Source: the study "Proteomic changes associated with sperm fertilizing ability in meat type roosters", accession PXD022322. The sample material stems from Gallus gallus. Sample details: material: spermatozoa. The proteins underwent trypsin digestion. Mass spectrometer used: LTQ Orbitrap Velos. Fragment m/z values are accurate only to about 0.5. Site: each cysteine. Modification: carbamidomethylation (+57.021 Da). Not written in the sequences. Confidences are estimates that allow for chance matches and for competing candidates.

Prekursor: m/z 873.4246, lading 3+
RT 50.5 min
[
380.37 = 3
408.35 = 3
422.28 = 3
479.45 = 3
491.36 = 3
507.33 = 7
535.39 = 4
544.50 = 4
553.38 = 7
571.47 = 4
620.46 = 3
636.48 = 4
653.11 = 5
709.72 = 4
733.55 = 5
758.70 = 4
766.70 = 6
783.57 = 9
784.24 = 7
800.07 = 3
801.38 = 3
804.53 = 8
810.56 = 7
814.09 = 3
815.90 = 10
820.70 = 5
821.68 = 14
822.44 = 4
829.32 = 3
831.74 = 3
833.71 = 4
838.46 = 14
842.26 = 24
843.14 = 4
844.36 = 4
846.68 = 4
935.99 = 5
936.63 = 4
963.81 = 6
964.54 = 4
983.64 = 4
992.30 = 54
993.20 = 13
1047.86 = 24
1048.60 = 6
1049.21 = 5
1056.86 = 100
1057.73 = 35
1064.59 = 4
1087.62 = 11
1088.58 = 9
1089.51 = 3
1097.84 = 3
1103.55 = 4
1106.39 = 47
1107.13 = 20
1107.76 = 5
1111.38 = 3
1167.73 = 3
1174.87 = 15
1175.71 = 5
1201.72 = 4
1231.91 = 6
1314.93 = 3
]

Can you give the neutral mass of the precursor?
First m/z − 1.00728, then × 3: 2617.252 Da.

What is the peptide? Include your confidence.
GVNHVEGGWPRDINPQELEQTSR
Reliability: 0.99
Next best: -

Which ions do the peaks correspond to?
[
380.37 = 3 ?
408.35 = 3 b4
422.28 = 3 ?
479.45 = 3 ?
491.36 = 3 y4
507.33 = 7 b5
535.39 = 4 ?
544.50 = 4 ?
553.38 = 7 ?
571.47 = 4 ?
620.46 = 3 y5
636.48 = 4 b6
653.11 = 5 ?
709.72 = 4 ?
733.55 = 5 ?
758.70 = 4 ?
766.70 = 6 ?
783.57 = 9 y20+++
784.24 = 7 ?
800.07 = 3 ?
801.38 = 3 ?
804.53 = 8 ?
810.56 = 7 ?
814.09 = 3 ?
815.90 = 10 ?
820.70 = 5 ?
821.68 = 14 y21+++
822.44 = 4 ?
829.32 = 3 ?
831.74 = 3 ?
833.71 = 4 ?
838.46 = 14 ?
842.26 = 24 y14++
843.14 = 4 ?
844.36 = 4 ?
846.68 = 4 ?
935.99 = 5 ?
936.63 = 4 b9
963.81 = 6 ?
964.54 = 4 ?
983.64 = 4 ?
992.30 = 54 y17++
993.20 = 13 ?
1047.86 = 24 y18-H2O++ or y18-NH3++
1048.60 = 6 ?
1049.21 = 5 ?
1056.86 = 100 y18++
1057.73 = 35 ?
1064.59 = 4 b19++
1087.62 = 11 y9
1088.58 = 9 y9 isotope
1089.51 = 3 ?
1097.84 = 3 ?
1103.55 = 4 ?
1106.39 = 47 y19++
1107.13 = 20 ?
1107.76 = 5 ?
1111.38 = 3 ?
1167.73 = 3 ?
1174.87 = 15 y20++
1175.71 = 5 ?
1201.72 = 4 y10
1231.91 = 6 ?
1314.93 = 3 ?
]